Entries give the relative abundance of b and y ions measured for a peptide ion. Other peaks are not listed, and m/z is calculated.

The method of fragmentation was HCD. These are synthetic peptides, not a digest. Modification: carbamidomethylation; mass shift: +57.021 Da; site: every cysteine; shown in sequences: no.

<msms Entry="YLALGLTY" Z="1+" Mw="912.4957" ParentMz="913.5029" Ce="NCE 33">
<peak_mz>182.081 277.155 283.129 348.192 396.213 518.297 631.381 637.356 732.429</peak_mz>
<i>60 860 390 1000 30 420 60 30 40</i>
<label>"y1+" "b2+" "y2+" "b3+" "y3+" "b5+" "b6+" "y6+" "b7+"</label>
</msms>

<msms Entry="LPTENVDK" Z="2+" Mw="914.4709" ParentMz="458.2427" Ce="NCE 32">
<peak_mz>147.113 211.144 262.140 361.208 401.701 475.251 555.277 604.294 705.341 769.373 802.394</peak_mz>
<i>110 60 150 60 1000 130 20 210 670 10 400</i>
<label>"y1+" "b2+" "y2+" "y3+" "y7++" "y4+" "b5+" "y5+" "y6+" "b7+" "y7+"</label>
</msms>

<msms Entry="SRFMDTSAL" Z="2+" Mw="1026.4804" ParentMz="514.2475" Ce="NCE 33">
<peak_mz>132.102 203.139 244.140 319.142 369.666 391.209 522.249 637.276 738.324 825.356 896.393</peak_mz>
<i>1000 527 97 43 32 32 172 720 312 850 785</i>
<label>"y1+" "y2+" "b2+" "b5++" "b6++" "b3+" "b4+" "b5+" "b6+" "b7+" "b8+"</label>
</msms>

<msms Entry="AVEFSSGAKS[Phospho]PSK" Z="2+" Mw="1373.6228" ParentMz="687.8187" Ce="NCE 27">
<peak_mz>147.113 171.113 234.145 300.155 331.198 447.224 498.196 534.256 538.245 602.766 621.288 652.300 678.309 749.346 754.349 841.382 877.441 928.414 1075.482 1204.525</peak_mz>
<i>280 650 90 430 450 120 140 160 420 690 240 130 1000 120 200 490 120 630 340 250</i>
<label>"y1+" "b2+" "y2+" "b3+" "y3+" "b4+" "y4+" "b5+" "y10++" "y11++" "b6+" "y12++" "b7+" "b8+" "y7+" "y8+" "b9+" "y9+" "y10+" "y11+"</label>
</msms>

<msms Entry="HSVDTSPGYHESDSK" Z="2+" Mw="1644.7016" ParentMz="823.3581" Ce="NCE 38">
<peak_mz>147.113 225.098 234.145 324.167 349.172 436.204 439.194 541.239 565.246 605.760 627.273 702.305 865.369 922.390 944.411 1019.443 1106.475 1207.523 1322.550 1421.618 1508.650</peak_mz>
<i>40 1000 300 120 40 210 180 50 200 30 50 380 50 90 140 540 110 90 90 40 40</i>
<label>"y1+" "b2+" "y2+" "b3+" "y3+" "y4+" "b4+" "b10++" "y5+" "b11++" "b6+" "y6+" "y7+" "y8+" "b9+" "y9+" "y10+" "y11+" "y12+" "y13+" "y14+"</label>
</msms>

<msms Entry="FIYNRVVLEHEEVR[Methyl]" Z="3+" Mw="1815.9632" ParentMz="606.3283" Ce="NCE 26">
<peak_mz>189.135 261.160 288.203 342.177 397.221 406.698 417.246 463.241 546.288 567.819 636.348 683.347 697.381 700.870 765.391 778.913 793.436 812.390 814.925 835.455 892.504 925.474 1005.588 1134.631</peak_mz>
<i>80 130 140 270 80 40 80 40 190 20 110 210 130 90 210 1000 40 120 30 180 90 90 60 150</i>
<label>"y1+" "b2+" "y2+" "y5++" "b6++" "y6++" "y3+" "y7++" "y4+" "b9++" "b10++" "y5+" "y11++" "b11++" "b12++" "y12++" "b6+" "y6+" "b13++" "y13++" "b7+" "y7+" "b8+" "b9+"</label>
</msms>